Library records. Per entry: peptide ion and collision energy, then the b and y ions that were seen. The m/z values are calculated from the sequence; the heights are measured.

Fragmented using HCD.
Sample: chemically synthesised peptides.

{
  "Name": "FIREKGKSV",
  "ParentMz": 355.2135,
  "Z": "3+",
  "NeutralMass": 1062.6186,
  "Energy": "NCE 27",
  "mz": [118.086, 205.118, 209.134, 259.668, 261.160, 333.213, 337.703, 366.214, 390.235, 402.240, 417.261, 430.261, 458.782, 473.777, 546.303, 647.372, 674.398, 731.420],
  "height": [7, 10, 1, 2, 3, 1, 2, 1, 9, 44, 3, 56, 100, 19, 5, 1, 8, 6],
  "assignment": ["y1", "y2", "b3^2+", "y5^2+", "b2", "y3", "b5^2+", "b6^2+", "y4", "y7^2+", "b3", "b7^2+", "y8^2+", "b8^2+", "b4", "y6", "b5", "b6"]
}

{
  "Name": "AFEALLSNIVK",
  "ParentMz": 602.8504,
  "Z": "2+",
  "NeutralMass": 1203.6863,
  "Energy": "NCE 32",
  "mz": [147.113, 219.113, 246.181, 348.155, 359.265, 419.193, 473.308, 532.277, 560.340, 673.424, 786.508, 857.545, 986.588],
  "height": [25, 100, 14, 61, 7, 31, 17, 10, 73, 95, 65, 86, 79],
  "assignment": ["y1", "b2", "y2", "b3", "y3", "b4", "y4", "b5", "y5", "y6", "y7", "y8", "y9"]
}

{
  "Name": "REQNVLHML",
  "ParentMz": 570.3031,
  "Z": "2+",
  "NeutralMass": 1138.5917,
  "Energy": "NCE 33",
  "mz": [132.102, 263.142, 314.164, 370.706, 400.201, 439.236, 504.756, 513.285, 528.253, 627.321, 740.405, 877.464],
  "height": [3, 10, 7, 2, 14, 53, 8, 2, 11, 25, 100, 15],
  "assignment": ["y1", "y2", "b5^2+", "b6^2+", "y3", "b7^2+", "b8^2+", "y4", "b4", "b5", "b6", "b7"]
}

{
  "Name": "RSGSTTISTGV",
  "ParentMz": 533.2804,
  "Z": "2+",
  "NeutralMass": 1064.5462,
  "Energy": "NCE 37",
  "mz": [118.086, 175.108, 276.155, 363.187, 388.194, 395.706, 474.741, 476.271, 489.242, 590.289, 703.373, 790.405, 891.453, 948.474],
  "height": [26, 74, 17, 10, 4, 9, 3, 4, 16, 100, 55, 38, 19, 16],
  "assignment": ["y1", "y2", "y3", "y4", "b4", "b8^2+", "b10^2+", "y5", "b5", "b6", "b7", "b8", "b9", "b10"]
}

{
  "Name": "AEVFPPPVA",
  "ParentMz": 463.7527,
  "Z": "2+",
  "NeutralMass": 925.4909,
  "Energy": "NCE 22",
  "mz": [201.087, 300.155, 480.282, 544.277, 627.350, 641.329, 738.382],
  "height": [55, 33, 100, 31, 24, 58, 30],
  "assignment": ["b2", "b3", "y5", "b5", "y6", "b6", "b7"]
}

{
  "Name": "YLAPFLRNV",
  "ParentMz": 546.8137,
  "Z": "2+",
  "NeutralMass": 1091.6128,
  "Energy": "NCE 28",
  "mz": [118.086, 277.155, 348.192, 373.221, 388.230, 408.740, 501.314, 648.383, 745.436, 816.473, 929.557],
  "height": [4, 58, 11, 43, 2, 24, 6, 11, 100, 64, 3],
  "assignment": ["y1", "b2", "b3", "y6^2+", "y3", "y7^2+", "y4", "y5", "y6", "y7", "y8"]
}

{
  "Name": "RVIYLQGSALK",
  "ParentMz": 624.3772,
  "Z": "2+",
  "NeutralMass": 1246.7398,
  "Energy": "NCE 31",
  "mz": [147.113, 260.197, 323.208, 331.234, 369.261, 387.237, 415.748, 418.266, 459.264, 475.287, 532.324, 645.408, 773.467, 917.520, 988.557, 1101.641],
  "height": [100, 47, 7, 16, 7, 13, 13, 6, 10, 15, 10, 19, 18, 16, 70, 48],
  "assignment": ["y1", "y2", "b5^2+", "y3", "b3", "b6^2+", "b7^2+", "y4", "b8^2+", "y5", "b4", "b5", "b6", "b8", "b9", "b10"]
}